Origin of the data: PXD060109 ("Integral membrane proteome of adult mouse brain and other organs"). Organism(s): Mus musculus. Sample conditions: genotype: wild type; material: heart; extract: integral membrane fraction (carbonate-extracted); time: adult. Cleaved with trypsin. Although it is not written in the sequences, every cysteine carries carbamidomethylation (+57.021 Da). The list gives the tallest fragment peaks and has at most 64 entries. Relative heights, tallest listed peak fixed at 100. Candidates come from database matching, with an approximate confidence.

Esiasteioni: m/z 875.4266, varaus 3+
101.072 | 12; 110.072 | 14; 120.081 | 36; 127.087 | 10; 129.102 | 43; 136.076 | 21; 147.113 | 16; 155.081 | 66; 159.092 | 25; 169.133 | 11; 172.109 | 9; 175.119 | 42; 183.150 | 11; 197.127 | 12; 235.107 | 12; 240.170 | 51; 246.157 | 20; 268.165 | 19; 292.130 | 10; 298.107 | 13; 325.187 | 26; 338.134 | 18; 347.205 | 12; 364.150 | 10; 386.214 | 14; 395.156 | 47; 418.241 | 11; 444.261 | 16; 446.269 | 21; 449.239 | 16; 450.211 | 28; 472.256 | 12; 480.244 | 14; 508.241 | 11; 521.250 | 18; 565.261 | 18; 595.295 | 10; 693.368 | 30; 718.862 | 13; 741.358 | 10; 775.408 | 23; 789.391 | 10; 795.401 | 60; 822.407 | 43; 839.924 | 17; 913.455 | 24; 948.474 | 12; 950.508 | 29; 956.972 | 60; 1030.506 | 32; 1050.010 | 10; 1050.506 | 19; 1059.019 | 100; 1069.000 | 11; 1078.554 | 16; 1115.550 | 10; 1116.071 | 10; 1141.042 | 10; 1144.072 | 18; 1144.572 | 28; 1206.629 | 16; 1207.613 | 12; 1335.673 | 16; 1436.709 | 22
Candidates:
#1 [Gln->pyro-Glu]-QEPGLGFSFELTEQQKEFQATAR [99%]
Monoisotopic mass: 2623.2554 Da; Mass error: +1.0 ppm; Share of listed intensity explained: 72%; Bonds covered: 20 of 22; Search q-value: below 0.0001; Taxon: Mus musculus
Peaks accounted for: y1 (175.119); y2 (246.157); y3 (347.205); y4 (418.241); y6 (693.368); y7 (822.407); y8 (950.508); y9 (1078.554); y10 (1206.629); y11 (1335.673); y12 (1436.709); y12^2 (718.862); y13^2 (775.408); y14^2 (839.924); y15^2 (913.455); y16^2 (956.972); y17^2 (1030.506); y18^2 (1059.019); y19^2 (1115.550); y20^2 (1144.072); y21^3 (795.401); b3 (338.134); b4 (395.156); b5 (508.241); b6 (565.261); y10-NH3^2 (595.295); y16-NH3^2 (948.474); y18-H2O^2 (1050.010); y18-NH3^2 (1050.506); a5 (480.244); int. PG-CO (127.087); int. PG (155.081); int. FS (235.107); int. PGL (268.165); int. GFS (292.130); int. PGLG (325.187); int. SFE (364.150); int. PGLGF (472.256); imm Q (101.072); imm F (120.081); y20^2+i (1144.572)